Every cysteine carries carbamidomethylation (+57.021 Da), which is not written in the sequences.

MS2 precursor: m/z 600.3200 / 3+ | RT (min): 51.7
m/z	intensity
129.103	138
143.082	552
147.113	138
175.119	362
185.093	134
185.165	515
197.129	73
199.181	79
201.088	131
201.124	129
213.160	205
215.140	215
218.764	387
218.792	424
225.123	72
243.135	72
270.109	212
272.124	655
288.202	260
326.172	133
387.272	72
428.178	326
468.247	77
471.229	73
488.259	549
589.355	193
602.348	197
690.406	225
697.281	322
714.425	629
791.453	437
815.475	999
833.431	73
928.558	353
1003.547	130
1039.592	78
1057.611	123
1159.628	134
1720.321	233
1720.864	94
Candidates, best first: {"IVPSENPGDVTTVETIK": "90%"}
PTMs: none
Chemical formula: C78H131N19O29
Theoretical neutral mass: 1797.9360 Da
Error: +1.2 ppm
Share of listed intensity explained: 19%
Precursor neutral mass: 1797.938 Da
Residues whose order the peaks leave open: I1-V2, P3-N6, P7-V10, V13-I16
Interpreted peaks:
- y1-H2O, 129.103
- y1, 147.113
- a2, 185.165
- b2, 213.160
- y5, 589.355
- y6, 690.406
- y7, 791.453
- y11, 1159.628
Looks chimeric with: AAELTLLNAQR (2+), giving b2 143.082, y1 175.119, b3 272.124, y4 488.259, y6 714.425, y7 815.475, y8 928.558

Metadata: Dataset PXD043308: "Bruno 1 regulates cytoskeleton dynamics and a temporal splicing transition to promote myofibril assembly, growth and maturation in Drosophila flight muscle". The analysed material came from Drosophila melanogaster. Experimental condition: material: flight muscle. Digestion was done with trypsin. Fragment spectra were generated by HCD and measured on Q Exactive HF.